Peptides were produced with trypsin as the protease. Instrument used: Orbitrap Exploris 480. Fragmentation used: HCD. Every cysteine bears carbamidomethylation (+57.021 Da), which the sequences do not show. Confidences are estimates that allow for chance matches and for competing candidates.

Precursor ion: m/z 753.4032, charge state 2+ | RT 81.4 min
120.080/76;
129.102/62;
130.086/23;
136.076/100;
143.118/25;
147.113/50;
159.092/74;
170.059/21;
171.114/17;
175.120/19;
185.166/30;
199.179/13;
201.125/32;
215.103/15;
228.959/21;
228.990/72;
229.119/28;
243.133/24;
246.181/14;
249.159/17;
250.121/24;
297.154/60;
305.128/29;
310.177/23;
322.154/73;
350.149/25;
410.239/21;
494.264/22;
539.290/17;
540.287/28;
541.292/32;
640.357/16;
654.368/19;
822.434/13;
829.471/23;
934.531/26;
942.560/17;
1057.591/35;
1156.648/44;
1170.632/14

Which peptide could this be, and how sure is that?
1) WYVDLDNIQIVK 99%

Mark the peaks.
147.11 [y1] | 246.18 [y2] | 829.47 [y7] | 942.56 [y8] | 1057.59 [y9] | 1156.65 [y10] | 350.15 [b2] | 129.10 [y1-H2O] | 130.09 [y1-NH3] | 322.15 [a2] | 136.08 [imm. Y] | 159.09 [imm. W]

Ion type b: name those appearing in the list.
b2.

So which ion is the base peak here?
Identity of m/z 136.076: imm. Y - the immonium ion of tyrosine.